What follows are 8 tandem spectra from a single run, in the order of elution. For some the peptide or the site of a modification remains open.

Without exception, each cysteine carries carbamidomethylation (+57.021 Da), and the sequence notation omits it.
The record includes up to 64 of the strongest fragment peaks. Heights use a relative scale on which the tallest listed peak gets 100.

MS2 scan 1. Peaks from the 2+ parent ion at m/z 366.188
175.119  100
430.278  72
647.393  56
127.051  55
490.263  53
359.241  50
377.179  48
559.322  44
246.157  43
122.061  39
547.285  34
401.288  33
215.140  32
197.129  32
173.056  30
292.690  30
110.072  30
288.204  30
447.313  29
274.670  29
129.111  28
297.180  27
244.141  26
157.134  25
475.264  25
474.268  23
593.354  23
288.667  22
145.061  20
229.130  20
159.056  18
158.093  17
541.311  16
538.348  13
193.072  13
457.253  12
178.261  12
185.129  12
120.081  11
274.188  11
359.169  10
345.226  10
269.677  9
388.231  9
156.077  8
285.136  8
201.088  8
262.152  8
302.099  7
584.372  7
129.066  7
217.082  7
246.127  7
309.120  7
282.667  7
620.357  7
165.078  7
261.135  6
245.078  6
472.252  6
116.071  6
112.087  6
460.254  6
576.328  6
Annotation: y1 +R = 175.119, y2 +A = 246.157, y3 +L = 359.241, y4 +A = 430.278, y5 +E = 559.322, b2 +GD = 173.056, b3 +E = 302.099, y1-NH3 = 158.093, y2-NH3 = 229.130, y5-H2O = 541.311, a2 = 145.061, immonium R-NH3 = 112.087
Possible sequences: {"GDEALAR": "85%"}
Theoretical neutral mass: 730.3610 Da
Bond coverage: 5 of 6
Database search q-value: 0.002
Source protein: Ribonucleoside-diphosphate reductase (nrdE, Q2K3W5)
Observed mass: 730.361 Da
Stretches of unproven order: G1-D2

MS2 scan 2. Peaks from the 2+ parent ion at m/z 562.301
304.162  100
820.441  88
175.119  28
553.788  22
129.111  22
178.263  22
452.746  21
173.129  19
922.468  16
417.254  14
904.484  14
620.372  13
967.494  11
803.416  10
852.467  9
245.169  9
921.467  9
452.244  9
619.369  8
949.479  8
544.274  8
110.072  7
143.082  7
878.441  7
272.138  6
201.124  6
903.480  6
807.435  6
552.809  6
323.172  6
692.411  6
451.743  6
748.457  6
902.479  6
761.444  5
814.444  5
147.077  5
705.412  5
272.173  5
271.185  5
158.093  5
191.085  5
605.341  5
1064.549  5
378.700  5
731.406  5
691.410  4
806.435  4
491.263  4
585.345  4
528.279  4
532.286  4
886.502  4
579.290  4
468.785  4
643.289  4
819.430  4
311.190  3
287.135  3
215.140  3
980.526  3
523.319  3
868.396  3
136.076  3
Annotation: nothing assigned
Possible sequences: unknown
Observed mass: 1122.587 Da

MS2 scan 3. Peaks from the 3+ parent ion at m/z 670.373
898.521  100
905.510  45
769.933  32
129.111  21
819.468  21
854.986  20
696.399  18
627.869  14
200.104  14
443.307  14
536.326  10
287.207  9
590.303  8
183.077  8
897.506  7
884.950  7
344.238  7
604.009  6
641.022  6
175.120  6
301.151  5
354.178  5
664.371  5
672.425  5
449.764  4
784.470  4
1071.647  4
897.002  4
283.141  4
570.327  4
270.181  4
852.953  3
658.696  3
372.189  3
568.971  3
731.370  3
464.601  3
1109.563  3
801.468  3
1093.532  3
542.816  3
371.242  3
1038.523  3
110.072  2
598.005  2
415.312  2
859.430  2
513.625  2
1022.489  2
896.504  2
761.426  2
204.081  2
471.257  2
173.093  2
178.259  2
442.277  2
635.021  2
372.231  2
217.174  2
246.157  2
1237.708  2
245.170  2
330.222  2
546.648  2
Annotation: y1 +R = 175.120, y7 = 784.470, y10^2 +GSR = 542.816, y12^2 +GI = 627.869, y13^2 +H = 696.399, y14^2 +F = 769.933, y15^2 +V = 819.468, y16^2 +A = 854.986, y16^3 = 570.327, y17^2 +T = 905.510, y17^3 = 604.009, b2 +AQ = 200.104, b3 +T = 301.151, b4 +A = 372.189, b5 +V = 471.257, y12-NH3 = 1237.708, y14-NH3^2 = 761.426, y17-H2O^2 = 896.504, y17-NH3^2 = 897.002, b2-NH3 = 183.077, b3-H2O = 283.141, b4-H2O = 354.178, prec-H2O^3 = 664.371, internal TA = 173.093, immonium H = 110.072, y17-NH3^2 isotope = 897.506
Possible sequences: {"AQTAVFHGIGSRPVVSINR": "99%"}
Theoretical neutral mass: 2008.0966 Da
Bond coverage: 9 of 18
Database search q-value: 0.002
Source protein: Aminopeptidase N (pepN, Q2KAN3)
Observed mass: 2008.097 Da
Stretches of unproven order: A1-Q2, G8-I9, G10-R12, P13-N18

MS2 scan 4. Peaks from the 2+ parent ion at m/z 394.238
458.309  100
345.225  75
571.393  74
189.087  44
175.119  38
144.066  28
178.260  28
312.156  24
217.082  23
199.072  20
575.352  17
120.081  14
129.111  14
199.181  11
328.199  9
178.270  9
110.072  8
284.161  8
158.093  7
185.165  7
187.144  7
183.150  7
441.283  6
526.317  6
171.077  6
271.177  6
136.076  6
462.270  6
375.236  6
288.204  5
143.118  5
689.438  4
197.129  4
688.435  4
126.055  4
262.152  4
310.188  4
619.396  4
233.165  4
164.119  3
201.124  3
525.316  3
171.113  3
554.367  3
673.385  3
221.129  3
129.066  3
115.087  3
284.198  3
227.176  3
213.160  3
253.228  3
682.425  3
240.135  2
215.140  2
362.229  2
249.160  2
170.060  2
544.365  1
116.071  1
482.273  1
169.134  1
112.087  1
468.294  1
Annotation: y1 +R = 175.119, y2 +L = 288.204, y3 +G = 345.225, y4 +L = 458.309, y5 +L = 571.393, b2 +DT = 217.082, y1-NH3 = 158.093, y2-NH3 = 271.177, y3-NH3 = 328.199, y4-NH3 = 441.283, y5-NH3 = 554.367, b2-H2O = 199.072, b3-H2O = 312.156, a2 = 189.087, internal LG-CO = 143.118, internal LG = 171.113, internal TL-CO = 187.144, internal TL-H2O = 197.129, internal LL-CO = 199.181, internal TL = 215.140, internal LL = 227.176, internal LLG = 284.198, immonium R-NH3 = 112.087
Possible sequences: {"DTLLGLR": "90%"}
Theoretical neutral mass: 786.4600 Da
Bond coverage: 5 of 6
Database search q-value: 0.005
Source protein: N-acetylglucosaminyltransferase protein (RHE_PD00281, Q8KLG3)
Observed mass: 786.461 Da
Stretches of unproven order: D1-T2

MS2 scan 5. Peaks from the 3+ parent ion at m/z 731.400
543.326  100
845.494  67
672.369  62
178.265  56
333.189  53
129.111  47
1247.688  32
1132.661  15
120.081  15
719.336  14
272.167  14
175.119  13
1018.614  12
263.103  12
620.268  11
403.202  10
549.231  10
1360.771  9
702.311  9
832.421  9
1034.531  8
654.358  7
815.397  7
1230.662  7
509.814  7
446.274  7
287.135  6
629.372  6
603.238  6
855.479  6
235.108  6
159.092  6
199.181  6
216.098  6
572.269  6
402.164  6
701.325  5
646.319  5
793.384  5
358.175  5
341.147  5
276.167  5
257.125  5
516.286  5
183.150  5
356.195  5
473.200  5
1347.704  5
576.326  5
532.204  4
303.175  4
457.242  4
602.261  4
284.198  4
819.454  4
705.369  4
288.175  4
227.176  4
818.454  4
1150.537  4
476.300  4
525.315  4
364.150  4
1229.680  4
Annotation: nothing assigned
Possible sequences: no reliable match
Observed mass: 2191.178 Da

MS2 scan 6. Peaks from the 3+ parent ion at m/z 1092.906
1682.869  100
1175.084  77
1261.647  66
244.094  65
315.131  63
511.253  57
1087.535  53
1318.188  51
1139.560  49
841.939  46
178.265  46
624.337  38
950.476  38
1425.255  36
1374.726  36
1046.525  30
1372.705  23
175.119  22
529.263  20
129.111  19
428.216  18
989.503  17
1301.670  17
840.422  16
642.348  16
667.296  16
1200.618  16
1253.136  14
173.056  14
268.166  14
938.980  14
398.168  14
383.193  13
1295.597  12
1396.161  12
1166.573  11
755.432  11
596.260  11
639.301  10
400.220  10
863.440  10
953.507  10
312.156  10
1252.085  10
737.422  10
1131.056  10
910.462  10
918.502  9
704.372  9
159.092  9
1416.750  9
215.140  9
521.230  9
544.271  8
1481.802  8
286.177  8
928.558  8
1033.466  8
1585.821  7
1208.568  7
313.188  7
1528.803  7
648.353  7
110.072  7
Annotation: nothing assigned
Possible sequences: no confident match
Observed mass: 3275.696 Da

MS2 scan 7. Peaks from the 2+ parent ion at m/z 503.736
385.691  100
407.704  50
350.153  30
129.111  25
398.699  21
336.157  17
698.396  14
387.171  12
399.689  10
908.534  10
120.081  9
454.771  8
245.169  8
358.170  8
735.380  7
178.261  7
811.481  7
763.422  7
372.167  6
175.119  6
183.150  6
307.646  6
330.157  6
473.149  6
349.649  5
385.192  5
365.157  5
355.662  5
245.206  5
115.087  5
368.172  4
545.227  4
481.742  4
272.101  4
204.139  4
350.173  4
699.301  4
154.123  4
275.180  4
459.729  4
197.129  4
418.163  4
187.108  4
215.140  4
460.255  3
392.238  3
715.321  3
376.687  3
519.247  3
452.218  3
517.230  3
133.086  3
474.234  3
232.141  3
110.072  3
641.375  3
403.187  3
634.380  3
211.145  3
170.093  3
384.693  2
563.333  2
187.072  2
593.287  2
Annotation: nothing assigned
Possible sequences: unassigned
Observed mass: 1005.457 Da

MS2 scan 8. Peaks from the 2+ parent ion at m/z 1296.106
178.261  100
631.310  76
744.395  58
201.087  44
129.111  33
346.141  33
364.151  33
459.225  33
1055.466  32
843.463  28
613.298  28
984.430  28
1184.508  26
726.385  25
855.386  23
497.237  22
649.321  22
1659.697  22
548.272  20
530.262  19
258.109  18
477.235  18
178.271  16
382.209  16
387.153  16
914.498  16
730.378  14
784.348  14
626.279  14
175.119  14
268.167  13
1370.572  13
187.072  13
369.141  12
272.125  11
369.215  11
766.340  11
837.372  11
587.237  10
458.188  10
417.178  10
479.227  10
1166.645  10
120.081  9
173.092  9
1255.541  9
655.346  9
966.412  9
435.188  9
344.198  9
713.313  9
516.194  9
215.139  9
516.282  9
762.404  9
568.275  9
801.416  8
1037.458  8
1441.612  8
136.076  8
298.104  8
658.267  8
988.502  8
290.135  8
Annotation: y3 +AEA = 290.135, y18 = 1659.697, b3 +DFT = 364.151, b4 +I = 477.235, b5 +A = 548.272, b6 +T = 649.321, b7 +I = 762.404, y2-H2O = 201.087, y3-H2O = 272.125, y5-H2O = 458.188, y6-H2O = 587.237, y7-H2O = 658.267, b3-H2O = 346.141, b4-H2O = 459.225, b5-H2O = 530.262, b6-H2O = 631.310, b7-H2O = 744.395, b8-H2O = 843.463, b9-H2O = 914.498, internal AT = 173.092, internal EG = 187.072, internal TI = 215.139, internal AEG = 258.109, internal VAP = 268.167, internal PAGGV = 382.209, internal EAEG = 387.153, internal PAGGVD = 497.237, immonium F = 120.081
Possible sequences: {"DFTIATIVAPAGGVDESAAEAEGEAEA": "90%"}
Theoretical neutral mass: 2590.1922 Da
Bond coverage: 7 of 26
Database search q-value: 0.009
Source protein: Large ribosomal subunit protein bL25 (rplY, Q2K5U4)
Observed mass: 2590.197 Da
Stretches of unproven order: D1-T3, V8-A9, P10-E24, A25-A27

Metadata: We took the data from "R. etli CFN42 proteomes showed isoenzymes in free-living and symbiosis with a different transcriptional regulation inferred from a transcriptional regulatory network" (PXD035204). The sample analysed here came from Rhizobium etli CFN 42. Sample details: strain: CFN42; material: free-living cells; setting: free-living culture; time: 6 h growth; medium: minimal medium with ammonium chloride and succinate. Proteins were subjected to digestion with trypsin. The measurements used LTQ as the mass spectrometer and HCD for fragmentation.